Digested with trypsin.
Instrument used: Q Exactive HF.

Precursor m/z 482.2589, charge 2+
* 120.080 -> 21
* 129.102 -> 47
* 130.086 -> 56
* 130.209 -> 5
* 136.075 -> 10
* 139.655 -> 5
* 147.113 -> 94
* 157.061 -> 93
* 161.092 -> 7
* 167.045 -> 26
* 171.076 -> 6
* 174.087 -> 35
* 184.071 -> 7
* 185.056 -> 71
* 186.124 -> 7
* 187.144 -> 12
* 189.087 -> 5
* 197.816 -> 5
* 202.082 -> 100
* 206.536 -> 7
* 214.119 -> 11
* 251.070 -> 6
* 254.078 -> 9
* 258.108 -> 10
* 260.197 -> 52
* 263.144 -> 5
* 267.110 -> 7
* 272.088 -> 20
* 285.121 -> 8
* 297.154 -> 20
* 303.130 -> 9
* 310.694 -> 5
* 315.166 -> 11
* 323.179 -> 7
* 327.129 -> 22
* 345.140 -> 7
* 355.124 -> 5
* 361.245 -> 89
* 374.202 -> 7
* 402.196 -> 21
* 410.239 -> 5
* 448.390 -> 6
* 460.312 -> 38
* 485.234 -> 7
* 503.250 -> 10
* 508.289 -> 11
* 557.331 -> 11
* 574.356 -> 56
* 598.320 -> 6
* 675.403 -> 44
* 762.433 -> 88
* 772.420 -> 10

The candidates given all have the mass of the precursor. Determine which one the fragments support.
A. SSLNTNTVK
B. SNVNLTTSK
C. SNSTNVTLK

C, i.e. SNSTNVTLK. Matched b and y ions: 3 for A, 3 for B and 8 for C.

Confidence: 0.99
Annotation: y1-18 at 129.102 | y1-17 at 130.086 | y1 at 147.113 | internal-ST-28 at 161.092 | internal-ST-18 at 171.076 | a2 at 174.087 | b2-18 at 184.071 | b2-17 at 185.056 | internal-NV-28 at 186.124 | internal-ST at 189.087 | b2 at 202.082 | internal-NV at 214.119 | y2 at 260.197 | b3-17 at 272.088 | internal-NST-18 at 285.121 | internal-TNV-18 at 297.154 | internal-NST at 303.130 | internal-TNV at 315.166 | y3 at 361.245 | internal-STNV at 402.196 | y4 at 460.312 | y5-17 at 557.331 | y5 at 574.356 | y6 at 675.403 | y7 at 762.433